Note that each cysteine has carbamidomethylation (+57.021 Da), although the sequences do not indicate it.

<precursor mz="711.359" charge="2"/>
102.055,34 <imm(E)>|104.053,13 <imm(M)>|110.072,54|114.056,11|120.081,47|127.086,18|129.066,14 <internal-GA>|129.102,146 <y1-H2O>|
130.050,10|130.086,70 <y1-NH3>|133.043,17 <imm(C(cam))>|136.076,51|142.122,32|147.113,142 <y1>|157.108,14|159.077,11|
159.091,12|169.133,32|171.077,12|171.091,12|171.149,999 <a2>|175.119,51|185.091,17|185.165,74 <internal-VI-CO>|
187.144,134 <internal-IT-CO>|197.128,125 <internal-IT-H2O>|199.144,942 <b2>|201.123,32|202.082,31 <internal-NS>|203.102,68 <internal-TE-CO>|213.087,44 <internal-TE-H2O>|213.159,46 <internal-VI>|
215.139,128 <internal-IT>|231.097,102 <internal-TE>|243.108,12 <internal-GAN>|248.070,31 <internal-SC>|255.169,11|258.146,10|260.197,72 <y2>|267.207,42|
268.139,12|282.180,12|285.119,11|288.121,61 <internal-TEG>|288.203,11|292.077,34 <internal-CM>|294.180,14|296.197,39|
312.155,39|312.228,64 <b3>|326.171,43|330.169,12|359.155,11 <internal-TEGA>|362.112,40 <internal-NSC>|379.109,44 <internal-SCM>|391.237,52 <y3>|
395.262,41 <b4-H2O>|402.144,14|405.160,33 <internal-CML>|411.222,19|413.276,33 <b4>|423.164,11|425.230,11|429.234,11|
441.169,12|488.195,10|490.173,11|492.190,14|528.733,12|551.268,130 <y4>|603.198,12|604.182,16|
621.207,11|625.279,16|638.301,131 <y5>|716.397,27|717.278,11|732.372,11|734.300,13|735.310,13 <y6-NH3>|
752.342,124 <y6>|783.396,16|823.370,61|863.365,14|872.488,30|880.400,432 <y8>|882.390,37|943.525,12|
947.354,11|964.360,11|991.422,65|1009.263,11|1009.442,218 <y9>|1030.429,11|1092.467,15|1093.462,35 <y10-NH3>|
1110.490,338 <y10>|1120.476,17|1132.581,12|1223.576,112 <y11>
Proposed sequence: VVITEGANSCMLK, probability 99%
Chemical formula: C59H104N16O20S2; Monoisotopic mass: 1420.7054 Da; Backbone bonds with an ion: 10 of 12; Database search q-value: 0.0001; Neutral mass: 1420.703 Da; Order not shown by the fragments: G6-A7

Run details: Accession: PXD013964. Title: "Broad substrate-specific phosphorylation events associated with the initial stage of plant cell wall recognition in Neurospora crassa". The sample was taken from Neurospora crassa. Conditions of this sample: strain: FGSC 2489; genotype: wild type; medium: Vogel's salts, pre-grown on 2% sucrose; treatment: glucomannodextrins; dose: 2 mM; time: 2 minute. Proteolytic enzyme: trypsin. These spectra were measured on Q Exactive.